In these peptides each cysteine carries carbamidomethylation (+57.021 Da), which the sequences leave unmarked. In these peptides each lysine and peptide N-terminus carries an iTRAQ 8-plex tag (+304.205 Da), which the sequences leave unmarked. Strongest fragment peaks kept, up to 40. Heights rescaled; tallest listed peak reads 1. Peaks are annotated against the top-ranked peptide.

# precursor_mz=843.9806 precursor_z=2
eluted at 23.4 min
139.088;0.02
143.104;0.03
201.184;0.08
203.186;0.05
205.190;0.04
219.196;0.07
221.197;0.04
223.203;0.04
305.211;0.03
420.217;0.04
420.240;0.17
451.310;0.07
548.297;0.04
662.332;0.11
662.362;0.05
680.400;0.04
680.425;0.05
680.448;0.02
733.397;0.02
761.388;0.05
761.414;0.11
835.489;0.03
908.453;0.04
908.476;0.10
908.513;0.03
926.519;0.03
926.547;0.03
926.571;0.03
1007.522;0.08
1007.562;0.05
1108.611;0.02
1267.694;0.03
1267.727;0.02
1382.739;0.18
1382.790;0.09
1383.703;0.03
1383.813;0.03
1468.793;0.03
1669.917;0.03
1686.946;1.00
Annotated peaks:
- 305.211: whole tag
- 420.240: b1
- 451.310: y1
- 548.297: b2
- 662.332: b3
- 680.425: y3
- 761.414: b4
- 908.476: b5
- 926.571: y5
- 1007.562: b6
- 1108.611: b7
- 1267.727: y8
Candidate: DQNVFVTQK
Confidence in the match: 0.99
Calculated mass: 1685.9562 Da
Precursor mass error: -5.7 ppm
Backbone bonds with an ion: 8 of 8
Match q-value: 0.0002
Source protein: Collagen type VI alpha 3 chain (COL6A3, A0ABI7X184)
Position in protein: 1642-1650
Species: Felis catus
Neutral mass: 1685.947 Da
Order not fixed by the main ion series: none

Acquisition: The sample was prepared from Felis catus. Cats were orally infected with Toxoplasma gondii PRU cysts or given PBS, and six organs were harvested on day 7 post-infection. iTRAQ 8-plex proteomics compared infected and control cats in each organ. Peptides were produced with trypsin as the protease. Tandem mass spectra were obtained on TripleTOF 5600.